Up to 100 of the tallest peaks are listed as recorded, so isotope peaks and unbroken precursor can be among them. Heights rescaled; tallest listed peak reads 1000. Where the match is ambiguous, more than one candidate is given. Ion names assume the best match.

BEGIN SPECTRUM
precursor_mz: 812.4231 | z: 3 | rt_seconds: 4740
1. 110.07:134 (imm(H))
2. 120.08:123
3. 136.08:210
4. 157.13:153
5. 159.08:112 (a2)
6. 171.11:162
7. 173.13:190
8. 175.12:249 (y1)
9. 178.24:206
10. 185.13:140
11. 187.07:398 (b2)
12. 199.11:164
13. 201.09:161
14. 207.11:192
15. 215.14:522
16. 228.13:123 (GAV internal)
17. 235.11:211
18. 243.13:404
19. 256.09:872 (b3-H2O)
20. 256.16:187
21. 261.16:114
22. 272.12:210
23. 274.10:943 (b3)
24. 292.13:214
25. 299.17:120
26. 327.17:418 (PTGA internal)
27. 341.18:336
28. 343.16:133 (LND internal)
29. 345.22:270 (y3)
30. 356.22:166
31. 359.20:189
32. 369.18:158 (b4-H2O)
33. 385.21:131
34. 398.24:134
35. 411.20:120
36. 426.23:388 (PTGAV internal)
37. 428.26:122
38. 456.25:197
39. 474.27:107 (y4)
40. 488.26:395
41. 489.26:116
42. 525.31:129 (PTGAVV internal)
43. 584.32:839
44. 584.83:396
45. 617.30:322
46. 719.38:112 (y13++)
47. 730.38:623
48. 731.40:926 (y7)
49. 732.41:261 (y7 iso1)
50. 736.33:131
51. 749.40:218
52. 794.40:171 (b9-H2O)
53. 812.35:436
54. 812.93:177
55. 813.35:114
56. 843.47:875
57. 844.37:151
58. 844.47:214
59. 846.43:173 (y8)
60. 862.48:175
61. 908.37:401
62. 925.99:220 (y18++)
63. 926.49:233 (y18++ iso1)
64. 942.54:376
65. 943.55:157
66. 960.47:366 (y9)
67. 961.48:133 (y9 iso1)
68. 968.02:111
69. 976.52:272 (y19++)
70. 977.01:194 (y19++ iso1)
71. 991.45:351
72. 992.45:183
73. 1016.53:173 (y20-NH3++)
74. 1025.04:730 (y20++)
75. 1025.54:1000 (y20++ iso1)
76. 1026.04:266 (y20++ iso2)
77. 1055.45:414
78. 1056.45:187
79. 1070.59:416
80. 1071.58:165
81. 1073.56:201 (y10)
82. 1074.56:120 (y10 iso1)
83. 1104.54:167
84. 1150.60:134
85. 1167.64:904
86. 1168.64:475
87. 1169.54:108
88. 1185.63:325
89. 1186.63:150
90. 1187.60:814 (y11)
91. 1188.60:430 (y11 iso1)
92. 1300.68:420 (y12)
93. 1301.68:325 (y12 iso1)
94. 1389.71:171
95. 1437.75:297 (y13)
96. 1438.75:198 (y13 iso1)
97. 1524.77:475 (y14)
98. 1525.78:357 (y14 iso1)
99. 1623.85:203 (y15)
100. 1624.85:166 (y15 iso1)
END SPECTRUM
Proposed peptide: ADSLPTGAVVSHINLNDGTVEGLR
Confidence: 99%
Next best: none found
Modifications: none | Formula: C103H171N31O37 | Theoretical neutral mass: 2434.2452 Da | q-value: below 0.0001 | Measured neutral mass: 2434.247 Da
Another precursor seems to contribute: ALAEALFGDEDAM[Oxidation]VR [z=2] - b2 185.13, b4 385.21, b5 456.25, y6 736.33, y9 1055.45

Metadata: Taxonomy: Moorella thermoacetica ATCC 39073. Conditions of this sample: strain: ATCC 39073. Protease for the digest: trypsin. Acquisition details: instrument Orbitrap Fusion Lumos, fragmentation HCD.